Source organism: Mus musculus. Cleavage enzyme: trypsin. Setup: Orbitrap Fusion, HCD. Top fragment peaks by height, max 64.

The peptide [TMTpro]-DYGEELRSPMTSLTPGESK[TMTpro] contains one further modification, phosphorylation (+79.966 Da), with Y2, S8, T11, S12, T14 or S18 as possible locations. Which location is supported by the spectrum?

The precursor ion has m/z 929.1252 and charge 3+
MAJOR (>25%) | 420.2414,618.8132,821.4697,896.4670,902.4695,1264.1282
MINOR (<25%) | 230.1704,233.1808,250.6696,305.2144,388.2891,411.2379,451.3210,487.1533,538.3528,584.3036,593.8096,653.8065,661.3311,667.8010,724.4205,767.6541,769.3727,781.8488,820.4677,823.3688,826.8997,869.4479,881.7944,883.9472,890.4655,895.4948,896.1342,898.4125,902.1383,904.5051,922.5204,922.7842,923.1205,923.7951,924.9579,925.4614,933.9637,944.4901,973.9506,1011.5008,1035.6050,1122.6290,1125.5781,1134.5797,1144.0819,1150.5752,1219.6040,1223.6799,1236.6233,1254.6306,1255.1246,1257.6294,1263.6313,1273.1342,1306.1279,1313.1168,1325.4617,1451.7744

Site = S8; peptide = [TMTpro]-DYGEELRS[Phospho]PMTSLTPGESK[TMTpro]. A modification at S8 accounts for b8²⁺ at 667.8010, b10²⁺ at 781.8488 and y11 at 1451.7744, whereas one at T11 does not. b8²⁺ at 667.8010, y8 at 1122.6290 and y11 at 1451.7744: consistent with S8, not with S12. Checked against b7²⁺ at 584.3036, b4 at 769.3727 and b5 at 898.4125: S8 fits, no fit for Y2.

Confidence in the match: 99%
Annotation: [(305.21, "cleaved tag"), (411.24, "y5²⁺"), (420.24, "b1"), (451.32, "y1"), (538.35, "y2"), (584.30, "b7²⁺"), (618.81, "b8-H3PO4²⁺"), (667.80, "b8²⁺"), (724.42, "y4"), (769.37, "b4"), (781.85, "b10²⁺"), (821.47, "y5"), (823.37, "b11-H2O²⁺"), (826.90, "b12-H3PO4²⁺"), (895.49, "y14-H3PO4²⁺"), (896.47, "prec-H3PO4³⁺"), (898.41, "b5"), (904.51, "y6-H2O"), (922.52, "y6"), (923.12, "prec-H2O³⁺"), (933.96, "b14-H3PO4²⁺"), (944.49, "y14²⁺"), (973.95, "b14-H2O²⁺"), (1011.50, "b6"), (1035.61, "y7"), (1122.63, "y8"), (1134.58, "y18-H3PO4²⁺"), (1150.58, "b7-NH3"), (1223.68, "y9"), (1236.62, "b8-H3PO4"), (1451.77, "y11")]